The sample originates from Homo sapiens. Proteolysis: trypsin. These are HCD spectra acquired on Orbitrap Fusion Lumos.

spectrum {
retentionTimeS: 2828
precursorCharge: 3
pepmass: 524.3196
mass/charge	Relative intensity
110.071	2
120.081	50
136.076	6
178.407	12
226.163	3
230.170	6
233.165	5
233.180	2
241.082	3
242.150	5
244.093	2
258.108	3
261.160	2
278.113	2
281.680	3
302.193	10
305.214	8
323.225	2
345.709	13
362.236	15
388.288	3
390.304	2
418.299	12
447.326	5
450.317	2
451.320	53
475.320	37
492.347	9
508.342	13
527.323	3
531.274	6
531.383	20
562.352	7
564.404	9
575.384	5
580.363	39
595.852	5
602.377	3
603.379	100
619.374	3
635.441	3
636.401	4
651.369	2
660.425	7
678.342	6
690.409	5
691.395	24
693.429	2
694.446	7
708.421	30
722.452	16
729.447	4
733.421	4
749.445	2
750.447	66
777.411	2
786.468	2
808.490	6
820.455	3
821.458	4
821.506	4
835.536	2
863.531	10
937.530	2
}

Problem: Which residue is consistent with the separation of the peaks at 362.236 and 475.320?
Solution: The two peaks differ by 113.084; this matches leucine or isoleucine (L/I), residue mass 113.084.

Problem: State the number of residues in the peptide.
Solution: Its length is 8 residues.

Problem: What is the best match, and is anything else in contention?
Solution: [TMTpro]-GIQFLQEK[TMTpro]
How sure: 0.99

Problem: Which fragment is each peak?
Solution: b3 at 603.379, b4 at 750.447, y1 at 451.320, imm F at 120.081, y2 at 580.363, b2 at 475.320, y3 at 708.421, y3-NH3 at 691.395, a4 at 722.452, b1 at 362.236, y3-H2O^2 at 345.709, b5 at 863.531, tag ion at 305.214, y2-H2O at 562.352, a3 at 575.384, y3-H2O at 690.409, internal FL-CO at 233.165, a2 at 447.326, internal IQ at 242.150, y4 at 821.506, b4-NH3 at 733.421, y2-H2O^2 at 281.680, y1^2 at 226.163, internal QE at 258.108, a5 at 835.536, internal FL at 261.160

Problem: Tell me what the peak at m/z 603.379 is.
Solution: The m/z 603.379 peak is b3, meaning the first 3 residues (GIQ), charge 1+.

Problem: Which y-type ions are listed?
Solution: y1, y2, y3 and y4.

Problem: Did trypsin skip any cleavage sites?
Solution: No missed sites.

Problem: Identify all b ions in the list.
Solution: b1, b2, b3, b4 and b5.